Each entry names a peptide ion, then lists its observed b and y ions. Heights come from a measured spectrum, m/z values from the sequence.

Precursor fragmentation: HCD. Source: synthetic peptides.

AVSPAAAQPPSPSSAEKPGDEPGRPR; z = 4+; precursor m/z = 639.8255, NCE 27
- 171.113 [4.50] b2
- 258.145 [3.46] b3
- 291.677 [2.88] y5^2
- 355.198 [0.41] b4
- 356.198 [5.61] y6^2
- 426.235 [1.22] b5
- 465.904 [0.53] y13^3
- 490.749 [2.21] y9^2
- 497.272 [3.48] b6
- 527.266 [6.48] y15^3
- 554.797 [1.39] y10^2
- 556.276 [0.94] y16^3
- 568.309 [3.18] b7
- 582.347 [0.59] y5
- 588.627 [4.21] y17^3
- 619.318 [0.80] y11^2
- 620.978 [100.00] y18^3
- 654.836 [0.71] y12^2
- 663.664 [1.01] y19^3
- 687.343 [0.89] y20^3
- 696.367 [5.63] b8
- 698.352 [1.75] y13^2
- 711.022 [2.10] y21^3
- 734.701 [0.50] y22^3
- 741.868 [0.80] y14^2
- 767.052 [7.33] y23^3
- 790.395 [6.05] y15^2
- 796.063 [2.53] y24^3
- 833.911 [1.79] y16^2
- 882.437 [7.64] y17^2
- 883.438 [3.16] y8
- 930.964 [21.73] y18^2
- 994.993 [0.81] y19^2
- 1030.511 [0.84] y20^2
- 1066.030 [0.58] y21^2
- 1101.549 [0.41] y22^2

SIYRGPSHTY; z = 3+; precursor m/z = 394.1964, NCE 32
- 182.081 [92.58] y1
- 201.123 [30.32] b2
- 283.129 [100.00] y2
- 364.187 [16.55] b3
- 409.201 [59.57] y7^2
- 420.188 [9.79] y3
- 490.733 [89.65] y8^2
- 500.254 [4.06] b9^2
- 520.288 [3.87] b4
- 547.275 [10.89] y9^2
- 577.309 [4.93] b5
- 604.273 [2.99] y5
- 661.294 [9.42] y6
- 674.362 [24.44] b6
- 761.394 [10.35] b7
- 817.395 [15.48] y7

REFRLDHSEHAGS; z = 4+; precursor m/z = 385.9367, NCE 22
- 106.050 [14.94] y1
- 163.071 [10.06] y2
- 234.108 [2.17] y3
- 286.151 [14.99] b2
- 294.125 [4.96] y6^2
- 295.164 [1.51] b4^2
- 318.835 [17.83] b7^3
- 347.846 [2.15] b8^3
- 362.654 [2.41] y7^2
- 371.167 [3.78] y4
- 390.860 [2.52] b9^3
- 409.219 [34.55] b6^2
- 419.199 [24.34] y11^3
- 436.546 [100.00] b10^3
- 460.225 [15.98] b11^3
- 476.710 [1.55] y9^2
- 477.749 [12.55] b7^2
- 479.232 [36.69] b12^3
- 500.210 [2.98] y5
- 521.265 [1.54] b8^2
- 585.786 [39.21] b9^2
- 587.242 [10.68] y6
- 654.316 [8.68] b10^2
- 817.432 [0.87] b6

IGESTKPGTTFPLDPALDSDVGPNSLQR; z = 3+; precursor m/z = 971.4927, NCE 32
- 171.113 [6.93] b2
- 175.119 [15.44] y1
- 300.155 [8.69] b3
- 303.178 [8.03] y2
- 357.698 [4.49] y6^2
- 387.187 [2.47] b4
- 416.262 [4.98] y3
- 488.235 [5.12] b5
- 560.288 [1.43] b11^2
- 616.330 [13.06] b6
- 617.337 [7.21] y5
- 713.383 [2.98] b7
- 714.389 [38.11] y6
- 722.870 [3.78] b14^2
- 734.873 [16.27] y14^2
- 770.404 [1.90] b8
- 771.396 [100.00] b15^2
- 771.411 [100.00] y7
- 806.914 [1.91] b16^2
- 870.479 [38.45] y8
- 897.455 [4.93] y17^2
- 972.500 [56.01] b10
- 985.506 [15.11] y9
- 1072.538 [34.62] y10
- 1119.568 [23.84] b11
- 1148.571 [2.42] b23^2
- 1187.565 [46.44] y11
- 1216.621 [1.50] b12
- 1300.649 [17.13] y12
- 1329.705 [7.28] b13
- 1371.683 [6.52] y26^2
- 1371.686 [6.52] y13
- 1444.732 [24.27] b14
- 1468.739 [29.49] y14
- 1583.766 [5.56] y15

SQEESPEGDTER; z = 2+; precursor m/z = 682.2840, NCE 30
- 175.119 [4.43] y1
- 216.098 [64.60] b2
- 304.162 [1.54] y2
- 345.140 [23.28] b3
- 402.180 [8.16] y7^2
- 405.209 [10.06] y3
- 445.696 [3.51] y8^2
- 474.183 [9.04] b4
- 520.236 [2.42] y4
- 561.215 [7.01] b5
- 574.739 [0.43] y10^2
- 577.258 [14.69] y5
- 638.768 [1.13] y11^2
- 706.300 [5.33] y6
- 787.310 [0.82] b7
- 803.353 [100.00] y7
- 890.385 [62.99] y8
- 1019.428 [37.08] y9
- 1148.470 [58.20] y10

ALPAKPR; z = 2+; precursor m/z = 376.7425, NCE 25
- 175.119 [0.69] y1
- 185.128 [6.67] b2
- 236.156 [0.22] y4^2
- 272.172 [1.82] y2
- 284.682 [100.00] y5^2
- 341.224 [1.93] y6^2
- 400.267 [3.29] y3
- 471.304 [6.59] y4
- 568.357 [35.40] y5

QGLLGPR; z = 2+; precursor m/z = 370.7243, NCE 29
- 175.119 [14.29] y1
- 186.087 [6.00] b2
- 221.642 [3.53] y4^2
- 272.172 [11.56] y2
- 299.171 [6.10] b3
- 329.193 [100.00] y3
- 442.277 [58.15] y4
- 555.361 [23.35] y5
- 566.330 [1.24] b6
- 612.383 [20.06] y6

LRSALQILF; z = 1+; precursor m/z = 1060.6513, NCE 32
- 270.192 [42.07] b2
- 541.346 [31.37] b5
- 669.404 [44.56] b6
- 782.488 [33.42] b7
- 895.572 [100.00] b8

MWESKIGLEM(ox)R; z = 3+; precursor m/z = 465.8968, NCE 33
- 175.119 [9.18] y1
- 318.127 [16.33] b2
- 322.154 [15.00] y2
- 367.697 [1.81] y6^2
- 431.744 [12.23] y7^2
- 447.170 [3.01] b3
- 451.197 [12.70] y3
- 475.260 [25.20] y8^2
- 539.782 [20.48] y9^2
- 564.281 [8.91] y4
- 621.302 [100.00] y5
- 632.821 [32.15] y10^2
- 662.297 [1.26] b5
- 734.387 [47.95] y6
- 862.482 [5.99] y7
- 949.514 [13.70] y8
- 1078.556 [3.25] y9

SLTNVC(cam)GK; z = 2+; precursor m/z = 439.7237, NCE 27
- 147.113 [2.09] y1
- 201.123 [29.25] b2
- 204.134 [6.17] y2
- 302.171 [2.41] b3
- 339.666 [4.92] y6^2
- 364.165 [18.38] y3
- 396.208 [2.58] y7^2
- 463.233 [14.20] y4
- 577.276 [20.17] y5
- 678.324 [100.00] y6
- 791.408 [1.45] y7

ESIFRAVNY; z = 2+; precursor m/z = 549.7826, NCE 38
- 182.081 [80.42] y1
- 217.082 [24.24] b2
- 296.124 [28.20] y2
- 330.166 [3.58] b3
- 477.234 [1.27] b4
- 622.331 [33.59] y5
- 633.336 [29.13] b5
- 704.373 [27.44] b6
- 769.399 [100.00] y6
- 803.441 [22.11] b7
- 882.483 [47.09] y7
- 917.484 [23.69] b8
- 969.515 [18.36] y8